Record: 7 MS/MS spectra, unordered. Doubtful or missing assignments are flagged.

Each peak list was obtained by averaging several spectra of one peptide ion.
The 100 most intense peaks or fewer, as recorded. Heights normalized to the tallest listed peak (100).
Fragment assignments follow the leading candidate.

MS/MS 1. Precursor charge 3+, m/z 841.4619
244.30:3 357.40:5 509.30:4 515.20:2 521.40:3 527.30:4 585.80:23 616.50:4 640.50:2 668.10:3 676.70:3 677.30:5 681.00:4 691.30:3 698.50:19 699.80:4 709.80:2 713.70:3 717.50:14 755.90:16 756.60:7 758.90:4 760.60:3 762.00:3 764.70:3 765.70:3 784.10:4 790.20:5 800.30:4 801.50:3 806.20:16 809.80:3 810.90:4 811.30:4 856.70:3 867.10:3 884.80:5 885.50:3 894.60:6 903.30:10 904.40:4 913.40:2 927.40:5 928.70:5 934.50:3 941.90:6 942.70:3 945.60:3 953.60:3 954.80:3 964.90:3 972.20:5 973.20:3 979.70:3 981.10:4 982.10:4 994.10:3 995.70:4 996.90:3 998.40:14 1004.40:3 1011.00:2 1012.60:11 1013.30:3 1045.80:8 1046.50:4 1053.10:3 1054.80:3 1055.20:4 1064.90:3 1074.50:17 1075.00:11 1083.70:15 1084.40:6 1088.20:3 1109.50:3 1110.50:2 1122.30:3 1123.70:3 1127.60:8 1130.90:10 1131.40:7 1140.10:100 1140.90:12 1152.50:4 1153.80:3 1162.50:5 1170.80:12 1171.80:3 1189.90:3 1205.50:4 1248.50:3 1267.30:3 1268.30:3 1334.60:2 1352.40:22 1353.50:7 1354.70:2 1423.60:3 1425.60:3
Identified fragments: 244.30 (y2+ +PK); 515.20 (y5+ +TGL); 616.50 (y6+ +T); 717.50 (y7+ +T); 1170.80 (y12+); 585.80 (y12++); 698.50 (y15++ +PGA); 755.90 (y16++ +D); 998.40 (y21++); 527.30 (b6+); 640.50 (b7+ +L); 913.40 (b10+ +DTG); 1012.60 (b11+ +V); 1127.60 (b12+ +D); 1140.10 (b25++); 903.30 (y9+ or b20++); 1074.50 (b24-H2O++ or y23-H2O++); 1083.70 (y23++ or b24++); 1171.80 (y12+ 13C)
Peptide matches: {"GVTVGILDTGVDPGAPGLSVTTTGLPK": "firm"}
Formula: C111H188N28O38; Cleavages seen: 10 of 26; Residues whose order the peaks leave open: G1-I6, D8-G10, P13-A15, P16-V20, T23-L25, P26-K27

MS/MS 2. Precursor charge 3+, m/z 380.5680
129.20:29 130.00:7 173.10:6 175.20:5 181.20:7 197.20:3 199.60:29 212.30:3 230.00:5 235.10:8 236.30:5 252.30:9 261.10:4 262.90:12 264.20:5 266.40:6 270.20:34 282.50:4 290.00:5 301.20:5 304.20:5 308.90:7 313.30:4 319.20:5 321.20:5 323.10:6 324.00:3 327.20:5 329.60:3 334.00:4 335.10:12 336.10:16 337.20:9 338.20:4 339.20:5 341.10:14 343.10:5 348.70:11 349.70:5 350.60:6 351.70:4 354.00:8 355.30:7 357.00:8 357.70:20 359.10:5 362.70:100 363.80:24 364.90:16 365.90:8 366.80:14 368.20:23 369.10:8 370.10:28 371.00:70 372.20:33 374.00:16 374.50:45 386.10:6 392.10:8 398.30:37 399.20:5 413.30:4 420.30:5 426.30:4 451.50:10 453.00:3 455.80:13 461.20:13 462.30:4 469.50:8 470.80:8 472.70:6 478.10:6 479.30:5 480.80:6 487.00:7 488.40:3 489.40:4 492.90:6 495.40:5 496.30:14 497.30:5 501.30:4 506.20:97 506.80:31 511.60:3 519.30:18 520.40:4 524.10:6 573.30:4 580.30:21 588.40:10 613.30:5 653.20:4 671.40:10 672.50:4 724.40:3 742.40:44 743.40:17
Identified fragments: 175.20 (y1+ +R); 252.30 (y4++ +VTK); 671.40 (y6+ +AP); 742.40 (y7+ +A); 506.20 (y10++ +GLV); 129.20 (b2+ +GA); 398.30 (b5+ +GLV); 235.10 (b6++ +A); 399.20 (b5+ 13C); 672.50 (y6+ 13C); 743.40 (y7+ 13C)
Peptide matches: {"GAGLVAAPVTKR": "good"}
Formula: C50H90N16O14; Cleavages seen: 5 of 11; Residues whose order the peaks leave open: G1-A2, G3-V5, A7-P8, V9-K11

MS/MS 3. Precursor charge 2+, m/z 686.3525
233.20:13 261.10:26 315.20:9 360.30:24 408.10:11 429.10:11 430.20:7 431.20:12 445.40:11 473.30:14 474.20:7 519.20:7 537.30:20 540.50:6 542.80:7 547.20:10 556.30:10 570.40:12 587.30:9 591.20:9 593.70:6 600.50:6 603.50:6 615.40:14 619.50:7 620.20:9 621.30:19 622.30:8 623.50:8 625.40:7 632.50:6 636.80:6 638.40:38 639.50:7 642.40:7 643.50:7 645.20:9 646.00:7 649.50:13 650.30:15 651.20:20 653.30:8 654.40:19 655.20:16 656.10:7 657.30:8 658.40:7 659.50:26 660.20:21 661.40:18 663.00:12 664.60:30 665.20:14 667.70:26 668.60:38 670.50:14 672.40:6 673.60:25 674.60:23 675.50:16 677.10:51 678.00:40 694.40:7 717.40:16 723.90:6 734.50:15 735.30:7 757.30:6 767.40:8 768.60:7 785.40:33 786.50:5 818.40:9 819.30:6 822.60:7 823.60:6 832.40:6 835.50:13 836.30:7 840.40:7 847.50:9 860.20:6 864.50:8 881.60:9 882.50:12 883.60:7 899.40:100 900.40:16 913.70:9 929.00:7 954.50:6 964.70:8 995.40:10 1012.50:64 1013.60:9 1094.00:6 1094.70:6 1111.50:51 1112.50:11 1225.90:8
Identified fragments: 408.10 (y3+ +M[+15.9949]NK); 537.30 (y4+ +E); 638.40 (y5+ +T); 785.40 (y6+ +F); 899.40 (y7+ +N); 1012.50 (y8+ +I); 1111.50 (y9+ +V); 556.30 (y9++); 360.30 (b3+ +FLV); 473.30 (b4+ +I); 587.30 (b5+ +N); 734.50 (b6+ +F); 835.50 (b7+ +T); 964.70 (b8+ +E); 519.20 (y4-H2O+); 621.30 (y5-NH3+); 767.40 (y6-H2O+); 570.40 (b5-NH3+); 717.40 (b6-NH3+); 818.40 (b7-NH3+); 233.20 (a2+); 445.40 (a4+); 261.10 (y2+ or b2+); 677.10 (prec-H2O++); 622.30 (y5-NH3+ 13C); 639.50 (y5+ 13C); 786.50 (y6+ 13C); 819.30 (b7-NH3+ 13C); 900.40 (y7+ 13C); 1013.60 (y8+ 13C); 1112.50 (y9+ 13C)
Peptide matches: {"FLVINFTEM[+15.9949]NK": "firm"}
Formula: C63H98N14O18S; Cleavages seen: 7 of 10; Residues whose order the peaks leave open: F1-L2, M9-K11

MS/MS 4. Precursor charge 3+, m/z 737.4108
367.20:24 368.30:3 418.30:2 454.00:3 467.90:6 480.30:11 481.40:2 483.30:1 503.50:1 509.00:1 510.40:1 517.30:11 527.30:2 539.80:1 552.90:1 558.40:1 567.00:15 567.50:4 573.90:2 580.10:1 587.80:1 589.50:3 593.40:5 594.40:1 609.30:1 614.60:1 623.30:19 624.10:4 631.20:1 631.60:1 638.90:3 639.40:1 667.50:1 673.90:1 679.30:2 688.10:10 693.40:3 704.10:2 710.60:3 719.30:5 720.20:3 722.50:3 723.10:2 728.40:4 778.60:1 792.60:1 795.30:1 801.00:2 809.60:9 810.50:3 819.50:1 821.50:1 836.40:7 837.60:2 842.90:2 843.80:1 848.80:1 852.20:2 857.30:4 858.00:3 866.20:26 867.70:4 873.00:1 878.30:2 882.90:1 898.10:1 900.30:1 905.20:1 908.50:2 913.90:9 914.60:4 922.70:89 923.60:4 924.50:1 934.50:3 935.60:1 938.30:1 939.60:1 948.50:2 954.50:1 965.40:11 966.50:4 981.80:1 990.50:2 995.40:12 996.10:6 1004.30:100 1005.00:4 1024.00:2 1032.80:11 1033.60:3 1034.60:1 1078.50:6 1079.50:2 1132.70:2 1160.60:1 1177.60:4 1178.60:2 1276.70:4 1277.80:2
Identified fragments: 367.20 (y3+ +YGK); 480.30 (y4+ +L); 593.40 (y5+ +I); 722.50 (y6+ +E); 836.40 (y7+ +N); 965.40 (y8+ +E); 1078.50 (y9+ +L); 1177.60 (y10+ +V); 589.50 (y10++); 1276.70 (y11+ +V); 638.90 (y11++); 934.50 (b9+); 517.30 (b10++ +V); 567.00 (b11++ +V); 623.30 (b12++ +L); 688.10 (b13++ +E); 809.60 (b15++ +NE); 866.20 (b16++ +I); 922.70 (b17++ +L); 1004.30 (b18++ +Y); 1032.80 (b19++ +G); 948.50 (y8-NH3+); 913.90 (b17-H2O++ or b17-NH3++); 995.40 (b18-H2O++ or b18-NH3++); 368.30 (y3+ 13C); 481.40 (y4+ 13C); 594.40 (y5+ 13C); 837.60 (y7+ 13C); 935.60 (b9+ 13C); 966.50 (y8+ 13C); 1079.50 (y9+ 13C); 1178.60 (y10+ 13C); 1277.80 (y11+ 13C)
Peptide matches: {"AAIRDPNPVVVLENEILYGK": "firm"}
Formula: C100H164N26O30; Cleavages seen: 11 of 19; Residues whose order the peaks leave open: A1-V9

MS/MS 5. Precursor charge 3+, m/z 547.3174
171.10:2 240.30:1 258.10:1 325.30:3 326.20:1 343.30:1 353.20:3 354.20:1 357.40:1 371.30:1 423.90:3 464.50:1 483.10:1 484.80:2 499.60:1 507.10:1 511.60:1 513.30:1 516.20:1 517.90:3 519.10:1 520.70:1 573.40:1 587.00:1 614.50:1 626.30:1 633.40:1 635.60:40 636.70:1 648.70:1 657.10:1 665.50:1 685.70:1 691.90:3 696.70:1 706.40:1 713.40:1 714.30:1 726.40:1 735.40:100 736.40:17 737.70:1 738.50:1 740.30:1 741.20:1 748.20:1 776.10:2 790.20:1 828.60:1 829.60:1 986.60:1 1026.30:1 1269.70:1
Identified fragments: 635.60 (y12++); 423.90 (y12+++); 691.90 (y13++ +I); 735.40 (y14++ +S); 353.20 (b4-H2O+); 354.20 (b4-H2O+ 13C)
Peptide matches: {"AVSIPSVSADVTLRPK": "tentative"}

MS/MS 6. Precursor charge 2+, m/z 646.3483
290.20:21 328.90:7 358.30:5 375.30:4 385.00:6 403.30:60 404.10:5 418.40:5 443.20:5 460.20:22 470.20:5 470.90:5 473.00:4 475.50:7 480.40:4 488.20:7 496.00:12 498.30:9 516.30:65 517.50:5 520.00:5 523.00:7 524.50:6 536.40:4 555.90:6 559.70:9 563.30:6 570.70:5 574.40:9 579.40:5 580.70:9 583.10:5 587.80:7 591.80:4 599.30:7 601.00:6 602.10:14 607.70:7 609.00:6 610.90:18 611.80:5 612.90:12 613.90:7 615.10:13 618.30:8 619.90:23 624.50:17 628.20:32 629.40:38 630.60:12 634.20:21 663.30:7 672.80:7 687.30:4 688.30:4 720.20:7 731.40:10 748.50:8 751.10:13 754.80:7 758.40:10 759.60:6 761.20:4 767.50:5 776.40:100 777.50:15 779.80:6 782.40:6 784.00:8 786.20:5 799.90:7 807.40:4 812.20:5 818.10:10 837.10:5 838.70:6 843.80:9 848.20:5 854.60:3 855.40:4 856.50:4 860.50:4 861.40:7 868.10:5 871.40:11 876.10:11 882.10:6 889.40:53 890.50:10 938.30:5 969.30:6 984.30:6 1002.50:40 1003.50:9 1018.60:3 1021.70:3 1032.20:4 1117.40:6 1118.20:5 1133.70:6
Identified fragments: 290.20 (y2+ +DR); 403.30 (y3+ +L); 629.40 (y5+ +LI); 1018.60 (y8+ +EIF); 1133.70 (y9+ +D); 610.90 (y10++ +S); 663.30 (b6+); 1002.50 (b9+ +LIL); 498.30 (b5-H2O+ or y4-H2O+); 516.30 (y4+ or b5+); 758.40 (b7-H2O+ or y6-H2O+); 776.40 (y6+ or b7+); 871.40 (b8-H2O+ or y7-H2O+); 889.40 (y7+ or b8+); 404.10 (y3+ 13C); 630.60 (y5+ 13C); 1003.50 (b9+ 13C)
Peptide matches: {"ASDEIFLILDR": "firm"}
Formula: C58H94N14O19; Cleavages seen: 6 of 10; Residues whose order the peaks leave open: E4-F6, D10-R11

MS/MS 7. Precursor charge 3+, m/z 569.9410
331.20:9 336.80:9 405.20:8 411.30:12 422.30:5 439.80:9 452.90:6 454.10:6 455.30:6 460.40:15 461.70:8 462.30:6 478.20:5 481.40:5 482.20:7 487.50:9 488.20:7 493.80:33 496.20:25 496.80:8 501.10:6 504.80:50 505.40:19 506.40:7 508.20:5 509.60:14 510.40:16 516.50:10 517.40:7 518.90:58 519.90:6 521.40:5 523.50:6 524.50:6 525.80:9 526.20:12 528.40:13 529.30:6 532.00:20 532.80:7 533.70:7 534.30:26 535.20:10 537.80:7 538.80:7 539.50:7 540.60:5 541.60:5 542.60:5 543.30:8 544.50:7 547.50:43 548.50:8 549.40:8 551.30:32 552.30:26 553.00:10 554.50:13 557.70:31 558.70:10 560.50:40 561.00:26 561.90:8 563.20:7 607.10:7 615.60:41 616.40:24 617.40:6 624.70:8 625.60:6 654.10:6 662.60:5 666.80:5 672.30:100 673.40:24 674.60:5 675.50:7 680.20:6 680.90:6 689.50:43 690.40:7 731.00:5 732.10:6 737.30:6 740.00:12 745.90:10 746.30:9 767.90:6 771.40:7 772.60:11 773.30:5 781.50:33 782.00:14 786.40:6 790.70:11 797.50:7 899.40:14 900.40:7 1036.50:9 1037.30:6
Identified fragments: 460.40 (y4+); 547.50 (y10++); 740.00 (y13++ +TFH); 493.80 (y13+++); 797.50 (y14++ +D); 551.30 (y15+++ +G); 478.20 (b5+); 786.40 (b8+ +HGN); 899.40 (b9+ +L); 624.70 (b12++ +HPD); 745.90 (b14++ +EI); 781.50 (b15++ +A); 772.60 (b15-H2O++); 331.20 (y3+ or b4+); 336.80 (b7++ or y6++); 518.90 (y9++ or b10++); 672.30 (y6+ or b7+); 689.50 (y12++ or b13++); 1036.50 (b10+ or y9+); 900.40 (b9+ 13C)
Peptide matches: {"GGDTFHGNLHPDEIAK": "firm"}
Formula: C74H110N22O25; Cleavages seen: 10 of 15; Residues whose order the peaks leave open: T4-F5, G7-N8, H10-D12, E13-I14

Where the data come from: This one is from Schizosaccharomyces pombe. MS2 fragmentation method: CID. Expect fragment mass errors of up to 0.5 m/z.